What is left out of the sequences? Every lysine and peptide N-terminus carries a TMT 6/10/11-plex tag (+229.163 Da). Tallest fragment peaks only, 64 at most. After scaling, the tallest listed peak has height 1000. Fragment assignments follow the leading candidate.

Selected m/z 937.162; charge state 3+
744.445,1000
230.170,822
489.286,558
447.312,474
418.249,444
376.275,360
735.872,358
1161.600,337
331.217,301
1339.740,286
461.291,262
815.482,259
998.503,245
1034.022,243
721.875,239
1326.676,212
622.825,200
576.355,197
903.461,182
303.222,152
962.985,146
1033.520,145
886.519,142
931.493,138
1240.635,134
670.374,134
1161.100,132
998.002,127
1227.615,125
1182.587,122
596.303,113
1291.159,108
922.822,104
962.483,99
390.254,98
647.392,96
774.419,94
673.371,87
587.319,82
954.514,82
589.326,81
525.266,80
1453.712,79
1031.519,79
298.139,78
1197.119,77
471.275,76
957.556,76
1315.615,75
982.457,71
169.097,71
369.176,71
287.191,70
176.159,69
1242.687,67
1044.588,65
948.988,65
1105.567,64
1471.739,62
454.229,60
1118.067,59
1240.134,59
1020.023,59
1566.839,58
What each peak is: 169.10 = internal AP, 230.17 = cleaved tag, 298.14 = internal PAE, 303.22 = a1, 331.22 = b1, 369.18 = internal APAE, 376.28 = y1, 390.25 = a2, 418.25 = b2, 447.31 = y2, 454.23 = internal PPTSA, 461.29 = a3, 471.28 = b3-H2O, 489.29 = b3, 525.27 = internal PPTSAA, 576.36 = y3, 622.83 = b10^2, 647.39 = y4, 670.37 = y12^2, 673.37 = b5, 735.87 = b12^2, 744.45 = y5, 774.42 = b6, 815.48 = y6, 886.52 = y7, 903.46 = b7, 931.49 = p-NH3^3, 957.56 = y8, 962.48 = b17^2, 962.99 = b17^2 isotope, 998.00 = b18^2, 998.50 = b18^2 isotope, 1031.52 = b8, 1033.52 = b19^2, 1034.02 = b19^2 isotope, 1044.59 = y9, 1161.10 = y21^2, 1161.60 = y21^2 isotope, 1227.62 = b10-NH3, 1240.13 = y23^2, 1240.64 = y23^2 isotope, 1242.69 = y11, 1339.74 = y12, 1453.71 = b12-NH3
Possible identities:
  TSAPSTEQGRPEPPTSAAAPAEAK - confident, 99%
Elemental formula: C114[13C]8H199N31[15N]2O42; Monoisotopic mass: 2808.4659 Da; Share of listed intensity explained: 83%; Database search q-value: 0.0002; Protein match: Eukaryotic translation initiation factor 4E1 (eIF4E1, P48598); Position in protein: 20-43; Taxon: Drosophila melanogaster; Order not fixed by the main ion series: P4-S5, G9-R10, P11-E12, P14-T15

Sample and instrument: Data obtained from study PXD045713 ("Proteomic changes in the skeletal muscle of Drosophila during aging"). Origin (species): Drosophila melanogaster. Conditions of this sample: run type: fraction series; strain: w1118; material: thorax (skeletal muscle), male; mixed conditions: age 1 week and 8 weeks; fraction: 2. The protein sample was treated with trypsin for digestion. Which instrument and fragmentation? Orbitrap Fusion and HCD.